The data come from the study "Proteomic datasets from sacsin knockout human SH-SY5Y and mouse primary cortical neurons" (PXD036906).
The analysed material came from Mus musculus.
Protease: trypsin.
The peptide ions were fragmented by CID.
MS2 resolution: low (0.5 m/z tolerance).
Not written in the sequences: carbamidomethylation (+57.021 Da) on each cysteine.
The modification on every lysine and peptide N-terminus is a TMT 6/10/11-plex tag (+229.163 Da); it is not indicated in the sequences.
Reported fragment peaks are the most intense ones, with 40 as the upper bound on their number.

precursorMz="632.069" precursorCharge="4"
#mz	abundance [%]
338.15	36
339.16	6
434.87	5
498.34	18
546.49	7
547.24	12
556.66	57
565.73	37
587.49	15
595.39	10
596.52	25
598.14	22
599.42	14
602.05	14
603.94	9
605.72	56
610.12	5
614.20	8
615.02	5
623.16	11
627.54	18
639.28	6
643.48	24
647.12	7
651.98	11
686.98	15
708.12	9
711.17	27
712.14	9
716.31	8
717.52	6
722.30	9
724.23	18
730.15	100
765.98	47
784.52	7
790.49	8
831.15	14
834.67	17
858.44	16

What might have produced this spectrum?
#1 MPEEDNKIDHFIMEYR (confidence 99%)

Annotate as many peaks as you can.
y2 = 338.15, y4 = 598.14, y5 = 711.17, y6 = 858.44, y7++ = 498.34, y11+++ = 565.73, y13+++ = 647.12, b4 = 716.31, b5 = 831.15, b7++ = 651.98, b9++ = 765.98, b10++ = 834.67, b10+++ = 556.66, b11+++ = 605.72, b14+++ = 730.15, precursor-H2O++++ = 627.54, y5 13C = 712.14

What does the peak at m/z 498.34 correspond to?
Peak m/z 498.34 -> y7++: the last 7 residues (HFIMEYR), charge 2+.

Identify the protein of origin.
FSD1-like protein (Fsd1l, Q8BYN5), residues 188 to 203.

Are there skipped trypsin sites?
1, C-terminal to K7.